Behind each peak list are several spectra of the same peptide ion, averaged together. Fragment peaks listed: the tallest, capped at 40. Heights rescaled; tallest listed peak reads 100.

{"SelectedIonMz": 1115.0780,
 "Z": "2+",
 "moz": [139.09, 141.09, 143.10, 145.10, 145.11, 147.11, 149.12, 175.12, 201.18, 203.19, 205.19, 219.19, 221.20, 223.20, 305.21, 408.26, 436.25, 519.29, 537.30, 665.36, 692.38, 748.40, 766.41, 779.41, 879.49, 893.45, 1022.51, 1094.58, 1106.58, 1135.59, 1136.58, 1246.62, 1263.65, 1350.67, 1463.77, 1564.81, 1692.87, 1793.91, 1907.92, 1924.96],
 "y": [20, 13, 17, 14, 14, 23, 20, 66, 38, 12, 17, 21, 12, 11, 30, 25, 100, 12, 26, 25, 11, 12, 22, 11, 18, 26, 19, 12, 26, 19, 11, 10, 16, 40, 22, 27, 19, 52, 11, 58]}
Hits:
- [+304.2054]-MTQTLSQLENSGAFIER | 99%
Mods: an iTRAQ 8-plex tag on the N-terminus
Molecular formula: C88[13C]7H157N26[15N]O32S
Share of listed intensity explained: 69%
Organism: Escherichia coli
Explained peaks: y1 at 175.12; y6 at 692.38; y7 at 779.41; y8 at 893.45; y9 at 1022.51; y10 at 1135.59; y11 at 1263.65; y12 at 1350.67; y13 at 1463.77; y14 at 1564.81; y15 at 1692.87; y16 at 1793.91; b1 at 436.25; b2 at 537.30; b3 at 665.36; b4 at 766.41; b5 at 879.49; b7 at 1094.58; y11-NH3 at 1246.62; b2-H2O at 519.29; b4-H2O at 748.40; a1 at 408.26; parent-NH3^2 at 1106.58; intact tag at 305.21; y10+i at 1136.58

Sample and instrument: Sample origin: Escherichia coli. Tandem mass spectra were obtained by HCD.